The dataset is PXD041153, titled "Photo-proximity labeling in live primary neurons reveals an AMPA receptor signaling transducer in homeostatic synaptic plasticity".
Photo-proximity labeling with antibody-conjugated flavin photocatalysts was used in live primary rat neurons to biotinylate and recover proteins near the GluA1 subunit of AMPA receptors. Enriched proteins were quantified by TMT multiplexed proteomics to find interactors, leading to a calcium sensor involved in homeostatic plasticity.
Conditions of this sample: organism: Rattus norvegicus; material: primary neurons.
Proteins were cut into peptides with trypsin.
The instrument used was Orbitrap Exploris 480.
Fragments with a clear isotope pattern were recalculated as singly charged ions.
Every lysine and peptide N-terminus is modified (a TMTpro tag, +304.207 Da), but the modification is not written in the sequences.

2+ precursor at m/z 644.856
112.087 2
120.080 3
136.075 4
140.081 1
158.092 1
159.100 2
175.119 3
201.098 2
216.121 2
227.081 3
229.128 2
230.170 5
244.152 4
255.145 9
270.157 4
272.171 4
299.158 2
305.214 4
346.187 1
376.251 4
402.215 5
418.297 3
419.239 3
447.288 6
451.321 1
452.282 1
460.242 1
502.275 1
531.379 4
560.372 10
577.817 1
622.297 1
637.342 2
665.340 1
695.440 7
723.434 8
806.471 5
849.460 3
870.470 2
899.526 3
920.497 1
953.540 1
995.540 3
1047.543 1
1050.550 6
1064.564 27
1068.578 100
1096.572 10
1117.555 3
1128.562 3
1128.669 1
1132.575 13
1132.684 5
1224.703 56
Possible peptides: {"AALYM(+15.99)FPR": "99%"}
Elemental formula: C54[13C]7H94N12[15N]2O14S
Calculated monoisotopic mass: 1287.6970 Da
Matched intensity: 27%
Cleavages seen: 7 of 7
Measured neutral mass: 1287.697 Da
Residues whose order the peaks leave open: none
Peak annotations:
112.087  immonium R-17
120.080  immonium F
136.075  immonium Y
158.092  y1-17
175.119  y1
255.145  y2-17
272.171  y2
305.214  cleaved tag
376.251  b1
402.215  y3-17
419.239  y3
447.288  b2
502.275  y4-64
560.372  b3
665.340  y5-64
695.440  a4
723.434  b4
806.471  b5-64
849.460  y7-64
870.470  b5
953.540  b6-64
1096.572  b7-18